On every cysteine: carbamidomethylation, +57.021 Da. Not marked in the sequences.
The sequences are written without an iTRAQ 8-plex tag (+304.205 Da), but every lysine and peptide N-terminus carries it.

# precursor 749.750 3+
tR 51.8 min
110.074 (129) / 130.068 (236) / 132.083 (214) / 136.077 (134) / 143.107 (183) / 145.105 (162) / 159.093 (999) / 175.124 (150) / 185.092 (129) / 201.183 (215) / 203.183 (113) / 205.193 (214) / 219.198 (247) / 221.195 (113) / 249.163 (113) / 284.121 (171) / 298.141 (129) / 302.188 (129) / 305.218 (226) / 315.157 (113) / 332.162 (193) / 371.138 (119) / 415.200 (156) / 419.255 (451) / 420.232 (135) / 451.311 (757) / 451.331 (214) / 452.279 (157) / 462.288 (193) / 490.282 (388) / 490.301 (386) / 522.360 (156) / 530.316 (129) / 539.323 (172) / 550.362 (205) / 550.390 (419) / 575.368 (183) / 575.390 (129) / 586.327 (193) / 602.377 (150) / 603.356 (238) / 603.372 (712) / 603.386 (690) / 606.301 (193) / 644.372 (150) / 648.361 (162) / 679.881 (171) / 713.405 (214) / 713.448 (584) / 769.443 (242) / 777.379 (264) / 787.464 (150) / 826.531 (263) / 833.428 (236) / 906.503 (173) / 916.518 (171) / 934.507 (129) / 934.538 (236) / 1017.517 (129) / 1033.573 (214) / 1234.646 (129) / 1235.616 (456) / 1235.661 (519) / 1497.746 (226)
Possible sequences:
- NALPSFVSDWLYVK (confidence 99%)
Modifications: only the fixed ones | Chemical formula: C93[13C]14H163N23[15N]2O27 | Backbone bonds with an ion: 10 of 13 | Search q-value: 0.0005 | Order not shown by the fragments: P4-S5, V7-D9
Fragment assignments: Y immonium (136.077); W immonium (159.093); PS internal (185.092); PSF internal (332.162); DWL internal (415.200); b1 (419.255); y1 (451.311); b2 (490.301); y2 (550.390); a3 (575.390); b3 (603.372); y8-H2O++ (648.361); y3 (713.448); b5-H2O (769.443); b5 (787.464); y4 (826.531); y13-NH3++ (906.503); b6-H2O (916.518); b6 (934.538); b9 (1235.661)

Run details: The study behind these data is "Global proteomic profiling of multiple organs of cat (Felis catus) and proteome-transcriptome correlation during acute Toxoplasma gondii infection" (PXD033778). The material is from Felis catus. Conditions of this sample: time: 7 days post-infection. Digest: trypsin. MS/MS acquired on TripleTOF 5600.